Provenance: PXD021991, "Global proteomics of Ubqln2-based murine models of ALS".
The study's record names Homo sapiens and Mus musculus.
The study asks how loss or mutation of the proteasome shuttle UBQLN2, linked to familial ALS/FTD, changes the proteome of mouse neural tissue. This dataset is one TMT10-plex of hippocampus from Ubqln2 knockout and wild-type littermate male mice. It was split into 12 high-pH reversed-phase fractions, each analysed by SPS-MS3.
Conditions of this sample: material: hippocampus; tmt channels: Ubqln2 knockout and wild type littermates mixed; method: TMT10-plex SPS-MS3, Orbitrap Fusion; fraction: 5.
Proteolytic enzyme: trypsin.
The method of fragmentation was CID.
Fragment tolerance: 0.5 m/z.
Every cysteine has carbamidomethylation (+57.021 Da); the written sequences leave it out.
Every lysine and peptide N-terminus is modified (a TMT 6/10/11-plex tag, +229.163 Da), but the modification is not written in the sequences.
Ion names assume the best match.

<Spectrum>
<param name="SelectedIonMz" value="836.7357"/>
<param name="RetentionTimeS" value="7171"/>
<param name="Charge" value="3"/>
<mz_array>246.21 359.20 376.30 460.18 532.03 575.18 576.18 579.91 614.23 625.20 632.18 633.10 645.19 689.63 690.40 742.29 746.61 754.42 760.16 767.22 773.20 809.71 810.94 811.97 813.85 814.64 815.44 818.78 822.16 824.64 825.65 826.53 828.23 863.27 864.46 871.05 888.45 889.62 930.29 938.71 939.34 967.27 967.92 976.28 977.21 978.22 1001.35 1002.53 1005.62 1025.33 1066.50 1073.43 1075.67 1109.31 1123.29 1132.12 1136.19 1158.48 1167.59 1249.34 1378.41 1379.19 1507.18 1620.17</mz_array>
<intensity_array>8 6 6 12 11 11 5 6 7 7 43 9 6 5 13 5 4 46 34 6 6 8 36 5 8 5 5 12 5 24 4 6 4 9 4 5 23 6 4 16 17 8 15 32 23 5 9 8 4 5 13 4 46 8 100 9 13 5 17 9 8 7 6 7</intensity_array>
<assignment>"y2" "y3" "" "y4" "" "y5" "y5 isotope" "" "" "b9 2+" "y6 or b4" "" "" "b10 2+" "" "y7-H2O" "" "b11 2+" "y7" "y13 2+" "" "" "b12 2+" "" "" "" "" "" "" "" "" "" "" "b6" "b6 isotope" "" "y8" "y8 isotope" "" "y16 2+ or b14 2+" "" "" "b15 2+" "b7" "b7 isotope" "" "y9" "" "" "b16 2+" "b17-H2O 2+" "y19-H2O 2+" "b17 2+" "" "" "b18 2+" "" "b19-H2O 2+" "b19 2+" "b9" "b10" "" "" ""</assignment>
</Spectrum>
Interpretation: DTGECAICLEELQQGDTIAR
Posterior probability: 99%
Calculated mass: 2507.1835 Da | Precursor error: +0.7 ppm | Share of listed intensity explained: 58% | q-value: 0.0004 | Taxon: Mus musculus